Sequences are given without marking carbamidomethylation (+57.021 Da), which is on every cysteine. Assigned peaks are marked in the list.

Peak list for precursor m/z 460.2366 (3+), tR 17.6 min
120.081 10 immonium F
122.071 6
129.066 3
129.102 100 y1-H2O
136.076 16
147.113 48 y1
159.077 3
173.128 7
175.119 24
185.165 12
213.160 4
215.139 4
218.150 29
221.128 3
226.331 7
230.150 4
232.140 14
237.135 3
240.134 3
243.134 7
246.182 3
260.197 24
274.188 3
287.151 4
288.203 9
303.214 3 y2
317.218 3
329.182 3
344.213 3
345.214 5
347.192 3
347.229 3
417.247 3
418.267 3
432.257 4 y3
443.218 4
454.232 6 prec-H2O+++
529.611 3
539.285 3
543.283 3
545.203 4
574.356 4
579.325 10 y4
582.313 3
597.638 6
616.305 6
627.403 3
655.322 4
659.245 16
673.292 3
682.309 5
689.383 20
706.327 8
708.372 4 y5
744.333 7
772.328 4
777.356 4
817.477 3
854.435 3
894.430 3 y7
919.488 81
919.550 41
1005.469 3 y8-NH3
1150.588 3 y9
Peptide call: EVKQGEEFERK (probable, 90%)
Modified residues: none; Chemical formula: C59H95N17O21; Calculated mass: 1377.6888 Da; Precursor error: -0.6 ppm; Explained intensity: 30%; Backbone bonds with an ion: 7 of 10; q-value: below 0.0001; Precursor neutral mass: 1377.688 Da

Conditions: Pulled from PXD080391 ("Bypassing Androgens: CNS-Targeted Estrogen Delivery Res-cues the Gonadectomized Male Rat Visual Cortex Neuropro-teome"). Sample origin: Rattus norvegicus. Experimental condition: strain: Brown Norway; material: visual cortex; treatment: orchiectomy. The proteins had been digested by trypsin. Which instrument? Orbitrap Exploris 480.